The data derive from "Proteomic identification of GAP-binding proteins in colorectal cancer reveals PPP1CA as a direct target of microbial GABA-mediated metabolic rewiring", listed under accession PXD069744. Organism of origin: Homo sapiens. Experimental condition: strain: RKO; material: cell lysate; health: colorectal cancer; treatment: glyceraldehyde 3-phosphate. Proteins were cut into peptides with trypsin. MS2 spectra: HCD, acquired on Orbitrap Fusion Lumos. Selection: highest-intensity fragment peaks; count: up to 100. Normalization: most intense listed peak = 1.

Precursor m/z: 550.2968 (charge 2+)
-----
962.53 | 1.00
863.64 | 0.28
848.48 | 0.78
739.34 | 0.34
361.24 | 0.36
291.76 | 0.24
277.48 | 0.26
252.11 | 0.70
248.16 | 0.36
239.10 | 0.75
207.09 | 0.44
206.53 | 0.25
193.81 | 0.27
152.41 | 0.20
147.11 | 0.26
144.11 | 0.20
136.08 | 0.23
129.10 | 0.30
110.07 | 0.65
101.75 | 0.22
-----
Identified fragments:
147.11,y1
248.16,y2
361.24,y3
848.48,y8
962.53,y9
252.11,b2
739.34,b7
129.10,y1-H2O
110.07,imm H
Best candidate: HNTAVSQ(deam)LTK
Estimated confidence: 95%
Modifications: deamidation on Q7
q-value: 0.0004
From protein: Structural maintenance of chromosomes protein 4 (SMC4, Q9NTJ3)
Position in protein: 513-522
Organism: Homo sapiens
Measured neutral mass: 1098.579 Da
Residues whose order the peaks leave open: T3-Q7